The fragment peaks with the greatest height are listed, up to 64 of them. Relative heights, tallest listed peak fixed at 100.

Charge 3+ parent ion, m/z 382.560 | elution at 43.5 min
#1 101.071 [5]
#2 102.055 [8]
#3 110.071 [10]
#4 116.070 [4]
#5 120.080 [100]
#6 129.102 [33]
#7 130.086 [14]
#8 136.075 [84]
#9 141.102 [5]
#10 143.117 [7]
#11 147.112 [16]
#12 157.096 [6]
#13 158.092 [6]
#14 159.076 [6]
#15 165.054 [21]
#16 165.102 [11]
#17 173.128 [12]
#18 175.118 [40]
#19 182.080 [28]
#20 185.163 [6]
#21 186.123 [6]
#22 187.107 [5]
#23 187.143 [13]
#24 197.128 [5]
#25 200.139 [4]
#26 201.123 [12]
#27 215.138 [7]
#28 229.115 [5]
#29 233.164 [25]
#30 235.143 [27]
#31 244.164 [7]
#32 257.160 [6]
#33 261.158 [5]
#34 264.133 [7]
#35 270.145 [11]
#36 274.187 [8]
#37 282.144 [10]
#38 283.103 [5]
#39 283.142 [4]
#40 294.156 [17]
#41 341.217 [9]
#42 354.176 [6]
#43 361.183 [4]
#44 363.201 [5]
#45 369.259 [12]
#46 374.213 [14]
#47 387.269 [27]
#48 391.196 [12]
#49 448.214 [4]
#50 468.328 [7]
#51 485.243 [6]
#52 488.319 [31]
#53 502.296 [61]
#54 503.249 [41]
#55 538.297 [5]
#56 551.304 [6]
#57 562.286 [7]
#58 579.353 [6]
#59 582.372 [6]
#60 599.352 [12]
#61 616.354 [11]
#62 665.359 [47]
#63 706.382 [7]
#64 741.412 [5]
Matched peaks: 147.112 y1; 244.164 y2; 341.217 y3; 157.096 b2; 130.086 y1-NH3; 129.102 a2; 102.055 immonium E; 110.071 immonium H
Possible identities:
1) VGVLHGELPPK | 0.90
Modifications: none
Share of listed intensity explained: 11%
Backbone bonds with an ion: 4 of 10
Protein match: Ribosomal RNA large subunit methyltransferase I (rlmI, Q9KSA5)
Organism: Vibrio cholerae
Order not fixed by the main ion series: V1-G2, V3-L8

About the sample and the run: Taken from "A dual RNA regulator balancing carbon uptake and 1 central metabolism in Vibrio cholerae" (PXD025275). The sample was prepared from Vibrio cholerae O1 biovar El Tor str. N16961. Protein digestion was performed with trypsin. Setup: Q Exactive Plus, HCD.